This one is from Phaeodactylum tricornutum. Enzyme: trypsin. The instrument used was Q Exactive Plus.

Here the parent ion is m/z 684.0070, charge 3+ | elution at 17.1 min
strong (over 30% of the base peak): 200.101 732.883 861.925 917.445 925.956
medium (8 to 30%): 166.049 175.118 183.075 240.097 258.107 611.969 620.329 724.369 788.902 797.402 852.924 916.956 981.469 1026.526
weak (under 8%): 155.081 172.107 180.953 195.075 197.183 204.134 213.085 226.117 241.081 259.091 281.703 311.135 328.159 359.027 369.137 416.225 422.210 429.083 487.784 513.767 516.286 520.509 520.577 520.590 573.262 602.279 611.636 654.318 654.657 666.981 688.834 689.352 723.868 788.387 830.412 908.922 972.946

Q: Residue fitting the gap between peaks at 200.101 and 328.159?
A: The peaks are 128.058 apart, matching glutamine (Q) with residue mass 128.059.

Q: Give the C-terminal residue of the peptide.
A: Residue: arginine (R).

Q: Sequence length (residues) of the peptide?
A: 18 residues in total.

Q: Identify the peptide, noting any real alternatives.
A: AQQEEPQGRPVANENLNR
Probability correct: 99%
Not ruled out: none

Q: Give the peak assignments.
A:
| m/z | ion |
|---|---|
| 175.12 | y1 |
| 516.29 | y4 |
| 830.41 | y7 |
| 1026.53 | y9 |
| 513.77 | y9^2 |
| 620.33 | y11^2 |
| 732.88 | y13^2 |
| 797.40 | y14^2 |
| 861.93 | y15^2 |
| 925.96 | y16^2 |
| 200.10 | b2 |
| 328.16 | b3 |
| 724.37 | y13-NH3^2 |
| 852.92 | y15-H2O^2 |
| 916.96 | y16-H2O^2 |
| 917.45 | y16-NH3^2 |
| 981.47 | y17-NH3^2 |
| 183.08 | b2-NH3 |
| 311.14 | b3-NH3 |
| 172.11 | a2 |
| 226.12 | int(PQ) |
| 240.10 | int(QE-H2O) |
| 241.08 | int(EE-H2O) |
| 258.11 | int(QE) |
| 259.09 | int(EE) |

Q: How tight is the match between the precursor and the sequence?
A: Using the theoretical m/z of 684.0069, one obtains an error of +0.2 ppm.

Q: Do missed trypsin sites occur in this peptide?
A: None were missed.

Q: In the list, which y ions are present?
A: y1, y4, y7, y9, y11, y13, y14, y15 and y16.